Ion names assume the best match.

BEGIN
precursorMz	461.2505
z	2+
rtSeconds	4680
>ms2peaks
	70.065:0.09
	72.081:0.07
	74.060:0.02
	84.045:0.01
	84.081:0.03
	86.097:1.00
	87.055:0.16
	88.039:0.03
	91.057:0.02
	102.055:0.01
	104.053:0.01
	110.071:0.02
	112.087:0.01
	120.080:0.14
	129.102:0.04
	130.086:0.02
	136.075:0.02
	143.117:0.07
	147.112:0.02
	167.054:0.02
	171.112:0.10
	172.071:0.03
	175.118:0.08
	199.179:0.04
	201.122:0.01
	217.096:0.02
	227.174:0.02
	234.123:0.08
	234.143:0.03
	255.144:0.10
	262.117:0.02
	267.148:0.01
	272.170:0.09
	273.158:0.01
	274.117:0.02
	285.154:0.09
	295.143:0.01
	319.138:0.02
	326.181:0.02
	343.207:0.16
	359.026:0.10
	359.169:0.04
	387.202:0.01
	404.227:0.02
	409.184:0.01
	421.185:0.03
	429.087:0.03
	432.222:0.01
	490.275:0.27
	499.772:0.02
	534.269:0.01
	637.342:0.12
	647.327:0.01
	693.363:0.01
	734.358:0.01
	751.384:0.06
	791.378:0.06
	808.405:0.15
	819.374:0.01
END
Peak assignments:
y1+: 175.118
y2+: 272.170
y3+: 343.207
y4+: 490.275
y5+: 637.342
y6+: 751.384
y7+: 808.405
b2+: 171.112
b3+: 285.154
b4+: 432.222
y2-NH3+: 255.144
y3-NH3+: 326.181
y6-NH3+: 734.358
y7-NH3+: 791.378
a2+: 143.117
a4+: 404.227
internal GN: 172.071
internal NF-CO: 234.123
internal NF: 262.117
internal FF-CO: 267.148
internal FF: 295.143
internal GNF: 319.138
internal NFF: 409.184
Imm-P: 70.065
Imm-L/I: 86.097
Imm-N: 87.055
Imm-R-NH3: 112.087
Imm-F: 120.080
Plausible peptides:
- LGNFFAPR - 0.99
Mods: none
Chemical formula: C44H64N12O10
Theoretical neutral mass: 920.4868 Da
Backbone bonds with an ion: 7 of 7
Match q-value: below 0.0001
Source protein: IQ motif containing GTPase activating protein 1 (IQGAP1, A0A671W2W0)
Precursor neutral mass: 920.486 Da

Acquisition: Sampled organism(s): Sparus aurata. Digestion of the proteins employed trypsin. Instrument of acquisition: Q Exactive.